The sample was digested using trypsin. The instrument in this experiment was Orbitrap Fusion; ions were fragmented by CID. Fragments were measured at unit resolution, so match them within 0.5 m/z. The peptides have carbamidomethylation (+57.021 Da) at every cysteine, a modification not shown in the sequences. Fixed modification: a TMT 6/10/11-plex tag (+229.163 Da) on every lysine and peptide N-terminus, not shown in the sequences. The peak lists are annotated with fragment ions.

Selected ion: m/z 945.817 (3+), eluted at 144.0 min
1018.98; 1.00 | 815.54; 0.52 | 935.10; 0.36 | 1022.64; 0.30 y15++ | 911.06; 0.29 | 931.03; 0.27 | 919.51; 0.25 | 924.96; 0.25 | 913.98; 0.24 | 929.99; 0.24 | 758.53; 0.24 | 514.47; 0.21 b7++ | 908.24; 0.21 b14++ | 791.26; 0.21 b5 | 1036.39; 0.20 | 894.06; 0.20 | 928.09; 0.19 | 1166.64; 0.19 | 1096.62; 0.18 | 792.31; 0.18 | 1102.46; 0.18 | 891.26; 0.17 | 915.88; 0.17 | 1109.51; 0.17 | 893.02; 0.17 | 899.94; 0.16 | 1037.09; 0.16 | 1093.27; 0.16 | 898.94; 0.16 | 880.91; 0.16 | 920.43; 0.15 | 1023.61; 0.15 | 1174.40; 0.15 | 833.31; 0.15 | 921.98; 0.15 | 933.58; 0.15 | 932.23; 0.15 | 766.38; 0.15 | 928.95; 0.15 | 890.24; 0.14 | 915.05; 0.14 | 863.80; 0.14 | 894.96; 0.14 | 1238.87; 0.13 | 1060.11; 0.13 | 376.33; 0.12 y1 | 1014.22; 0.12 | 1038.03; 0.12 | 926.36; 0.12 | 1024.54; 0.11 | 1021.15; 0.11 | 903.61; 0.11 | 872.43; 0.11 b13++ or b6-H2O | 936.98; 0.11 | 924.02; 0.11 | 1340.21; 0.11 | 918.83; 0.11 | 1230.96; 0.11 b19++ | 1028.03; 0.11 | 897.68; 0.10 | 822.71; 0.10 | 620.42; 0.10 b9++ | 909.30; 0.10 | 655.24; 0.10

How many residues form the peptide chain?
20 residues.

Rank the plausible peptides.
LLGYDVHVLCDQTAQEMQEK (prob. 99%)

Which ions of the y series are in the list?
y1 and y15.